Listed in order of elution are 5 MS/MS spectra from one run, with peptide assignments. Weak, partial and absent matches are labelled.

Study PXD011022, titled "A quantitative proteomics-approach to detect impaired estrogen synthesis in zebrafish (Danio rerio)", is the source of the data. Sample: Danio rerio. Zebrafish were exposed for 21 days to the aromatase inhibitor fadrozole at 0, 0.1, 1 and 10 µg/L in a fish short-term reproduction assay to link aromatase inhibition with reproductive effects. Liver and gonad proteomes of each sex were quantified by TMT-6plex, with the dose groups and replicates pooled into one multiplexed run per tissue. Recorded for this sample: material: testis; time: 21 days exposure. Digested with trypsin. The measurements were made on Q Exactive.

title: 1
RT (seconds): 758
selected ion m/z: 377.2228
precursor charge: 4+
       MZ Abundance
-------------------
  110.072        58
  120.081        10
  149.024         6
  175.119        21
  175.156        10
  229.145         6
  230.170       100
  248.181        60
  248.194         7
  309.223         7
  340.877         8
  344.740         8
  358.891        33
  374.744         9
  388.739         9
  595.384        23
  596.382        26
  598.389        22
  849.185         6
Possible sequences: not identified
Observed mass: 1504.862 Da

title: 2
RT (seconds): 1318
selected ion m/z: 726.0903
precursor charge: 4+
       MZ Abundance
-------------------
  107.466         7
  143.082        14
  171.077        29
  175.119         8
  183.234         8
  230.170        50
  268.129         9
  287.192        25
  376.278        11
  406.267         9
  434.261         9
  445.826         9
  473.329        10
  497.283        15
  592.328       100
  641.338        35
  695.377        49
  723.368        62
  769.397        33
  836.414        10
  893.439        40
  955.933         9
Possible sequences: no confident match
Observed mass: 2900.332 Da

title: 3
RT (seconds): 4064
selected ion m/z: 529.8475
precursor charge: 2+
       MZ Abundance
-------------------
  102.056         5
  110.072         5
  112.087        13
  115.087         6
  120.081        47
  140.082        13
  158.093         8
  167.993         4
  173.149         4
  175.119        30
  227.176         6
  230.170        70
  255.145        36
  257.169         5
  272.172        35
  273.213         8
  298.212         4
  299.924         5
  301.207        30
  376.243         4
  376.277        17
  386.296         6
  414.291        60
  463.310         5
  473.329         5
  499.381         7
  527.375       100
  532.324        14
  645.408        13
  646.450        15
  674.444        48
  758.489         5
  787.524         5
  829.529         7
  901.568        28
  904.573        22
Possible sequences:
1) [TMT6plex]-ALLFIPR [highly likely]
Modifications: a TMT 6/10/11-plex tag on the N-terminus
Precursor error: -4.4 ppm
Protein's organism: Danio rerio
Observed mass: 1057.680 Da
Order not fixed by the main ion series: none
Marked peaks: 112.09 is R-NH3 immonium; 120.08 is F immonium; 158.09 is y1-NH3; 175.12 is y1; 227.18 is int LL; 230.17 is whole tag; 255.15 is y2-NH3; 272.17 is y2; 273.21 is a1; 301.21 is b1; 386.30 is a2; 414.29 is b2; 499.38 is a3; 527.38 is b3; 532.32 is y4; 645.41 is y5; 646.45 is a4; 674.44 is b4; 758.49 is y6; 787.52 is b5

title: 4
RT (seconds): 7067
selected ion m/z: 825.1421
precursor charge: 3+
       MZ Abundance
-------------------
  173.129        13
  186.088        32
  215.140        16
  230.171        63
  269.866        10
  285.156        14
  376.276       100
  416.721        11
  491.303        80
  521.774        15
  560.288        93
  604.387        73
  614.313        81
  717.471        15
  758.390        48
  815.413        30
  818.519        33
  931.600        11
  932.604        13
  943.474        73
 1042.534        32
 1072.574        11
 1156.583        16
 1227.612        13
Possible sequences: none found
Observed mass: 2472.404 Da
Several fragments fit a peptide of similar m/z: [TMT6plex]-DGASPTGQVNAITVLTLLDK[TMT6plex], charge 3, m/z 824.47; its peaks: 376.28 is y1; 491.30 is y2; 560.29 is b4; 604.39 is y3; 717.47 is y4; 758.39 is b6; 815.41 is b7; 818.52 is y5; 931.60 is y6; 943.47 is b8; 1042.53 is b9; 1156.58 is b10; 1227.61 is b11

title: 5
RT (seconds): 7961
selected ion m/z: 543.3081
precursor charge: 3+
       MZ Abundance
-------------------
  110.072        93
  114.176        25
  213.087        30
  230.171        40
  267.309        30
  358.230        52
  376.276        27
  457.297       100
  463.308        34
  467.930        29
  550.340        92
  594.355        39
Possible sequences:
1) [TMT6plex]-QVHPDTGISSK[TMT6plex] selected as M+1 [highly likely]
Modifications: a TMT 6/10/11-plex tag on the N-terminus and a TMT 6/10/11-plex tag on K11
Observed mass: 1626.902 Da (M+1 peak)
Order not fixed by the main ion series: P4-I8
Marked peaks: 110.07 is H immonium; 213.09 is int PD; 230.17 is whole tag; 358.23 is b1; 376.28 is y1; 457.30 is b2; 463.31 is y2; 550.34 is y3; 594.36 is b3